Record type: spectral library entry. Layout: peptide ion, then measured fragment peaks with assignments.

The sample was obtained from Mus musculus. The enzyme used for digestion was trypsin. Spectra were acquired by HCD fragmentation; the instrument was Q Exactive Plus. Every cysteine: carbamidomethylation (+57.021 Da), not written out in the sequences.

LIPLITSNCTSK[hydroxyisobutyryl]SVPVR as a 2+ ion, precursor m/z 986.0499
136.076: 6
147.113: 5
149.804: 10
149.819: 14
152.108: 6
170.118: 47
173.472: 4
175.119: 15 = y1+
183.150: 66 = int IP-CO
187.144: 17 = int IT-CO
197.128: 5 = int VP
199.181: 20 = a2+
211.145: 100 = int IP
215.140: 8 = int IT
227.176: 13 = b2+
286.213: 39
296.108: 5
296.234: 6 = a3+
308.162: 6
314.208: 15
324.230: 36 = b3+
326.172: 47
354.217: 6 = y3-NH3+
371.241: 54 = y3+
407.267: 9
425.281: 8 = int PLIT
427.292: 5
437.316: 7 = b4+
439.256: 27
456.284: 6
470.315: 8 = y4+
502.229: 5
508.279: 13
515.248: 5
532.276: 6
557.346: 14 = y5+
599.287: 6
661.331: 6
771.482: 7 = y6+
826.448: 4
858.510: 13 = y7+
872.978: 7 = y15++
873.468: 8
888.451: 5
938.443: 6
959.559: 22 = y8+
996.553: 9
1051.509: 6
1108.526: 8
1109.542: 14
1111.580: 5
1119.590: 22 = y9+
1207.606: 5
1208.599: 7
1233.623: 27 = y10+
1320.655: 48 = y11+
1372.675: 7
1377.689: 4
1404.679: 7 = y12-NH3+
1421.711: 83 = y12+
1534.790: 26 = y13+
1544.767: 4
1744.943: 7 = y15+
1935.088: 7
Estimated confidence: probable, 90%